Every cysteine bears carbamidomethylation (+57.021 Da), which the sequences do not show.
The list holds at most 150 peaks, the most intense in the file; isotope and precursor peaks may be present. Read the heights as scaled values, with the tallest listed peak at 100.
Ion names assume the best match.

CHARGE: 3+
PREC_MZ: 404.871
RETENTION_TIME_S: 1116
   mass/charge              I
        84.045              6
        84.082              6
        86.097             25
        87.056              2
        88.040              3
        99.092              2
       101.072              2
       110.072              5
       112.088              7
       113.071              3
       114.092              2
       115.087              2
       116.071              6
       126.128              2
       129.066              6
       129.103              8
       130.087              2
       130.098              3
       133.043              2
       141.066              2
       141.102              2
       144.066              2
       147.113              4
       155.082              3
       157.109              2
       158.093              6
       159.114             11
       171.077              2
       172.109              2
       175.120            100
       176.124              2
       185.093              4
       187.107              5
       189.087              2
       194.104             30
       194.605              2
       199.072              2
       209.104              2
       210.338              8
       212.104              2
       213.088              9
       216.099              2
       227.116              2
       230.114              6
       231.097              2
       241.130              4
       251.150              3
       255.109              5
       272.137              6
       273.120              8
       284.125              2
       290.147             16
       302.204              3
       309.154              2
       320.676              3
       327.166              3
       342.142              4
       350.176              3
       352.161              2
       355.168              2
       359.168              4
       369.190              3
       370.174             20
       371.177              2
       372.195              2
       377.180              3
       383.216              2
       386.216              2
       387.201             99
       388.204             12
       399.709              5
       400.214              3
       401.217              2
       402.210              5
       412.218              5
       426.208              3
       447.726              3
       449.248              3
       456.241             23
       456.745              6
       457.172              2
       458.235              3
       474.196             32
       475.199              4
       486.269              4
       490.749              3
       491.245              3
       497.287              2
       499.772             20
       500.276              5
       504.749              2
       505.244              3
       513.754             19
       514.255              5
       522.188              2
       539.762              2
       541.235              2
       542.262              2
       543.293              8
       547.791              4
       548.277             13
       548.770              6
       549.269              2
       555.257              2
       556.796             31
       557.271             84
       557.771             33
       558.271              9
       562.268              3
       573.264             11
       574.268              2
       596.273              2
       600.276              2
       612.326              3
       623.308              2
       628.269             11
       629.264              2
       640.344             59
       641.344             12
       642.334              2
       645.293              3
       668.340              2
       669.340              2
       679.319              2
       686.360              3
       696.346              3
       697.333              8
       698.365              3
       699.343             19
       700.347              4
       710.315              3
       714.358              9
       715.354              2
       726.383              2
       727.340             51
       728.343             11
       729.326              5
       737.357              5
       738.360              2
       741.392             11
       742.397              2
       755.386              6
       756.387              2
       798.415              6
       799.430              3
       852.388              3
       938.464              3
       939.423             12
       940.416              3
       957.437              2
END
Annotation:
* 175.12 = y1 +R
* 290.15 = y2 +D
* 387.20 = y3 +P
* 194.10 = y3^2
* 486.27 = y4 +V
* 543.29 = y5 +G
* 640.34 = y6 +P
* 320.68 = y6^2
* 456.24 = y8^2 +RD
* 513.75 = y9^2 +N(+0.98)
* 557.27 = y10^2 +S
* 187.11 = b2 +VS
* 458.24 = b4 +N(+0.98)R
* 573.26 = b5 +D
* 727.34 = b7 +PG
* 157.11 = y1-18
* 158.09 = y1-17
* 272.14 = y2-18
* 273.12 = y2-17
* 369.19 = y3-18
* 370.17 = y3-17
* 737.36 = y7-18
* 447.73 = y8-17^2
* 504.75 = y9-18^2
* 505.24 = y9-17^2
* 284.13 = b3-18
* 555.26 = b5-18
* 710.32 = b7-17
* 355.17 = b7-18^2
* 159.11 = a2
* 699.34 = a7
* 155.08 = int. PG
* 185.09 = int. DP-28
* 213.09 = int. DP
* 359.17 = int. SN(+0.98)R
* 426.21 = int. RDPG
* 474.20 = int. SN(+0.98)RD
* 88.04 = Imm-D
* 112.09 = Imm-R-17
* 176.12 = y1+i
* 194.61 = y3^2+i
* 371.18 = y3-17+i
* 388.20 = y3+i
* 456.75 = y8^2+i
* 475.20 = int. SN(+0.98)RD+i
* 514.26 = y9^2+i
* 557.77 = y10^2+i
* 558.27 = y10^2+2i
* 574.27 = b5+i
* 641.34 = y6+i
* 700.35 = a7+i
* 728.34 = b7+i
* 738.36 = y7-18+i
Candidate: VSN(+0.98)RDPGVPDR [99%]
Modified residues: deamidation on N3; Molecular formula: C49H81N17O19; Matched intensity: 66%; Observed mass: 1211.591 Da

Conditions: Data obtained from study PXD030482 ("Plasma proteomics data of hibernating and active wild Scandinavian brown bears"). The biological material was derived from Ursus arctos arctos. Recorded for this sample: material: blood plasma (EDTA); extract: 50K MWCO filter permeate. Digestion enzyme: trypsin. The mass spectrometer used was Q Exactive HF, with HCD as the fragmentation method.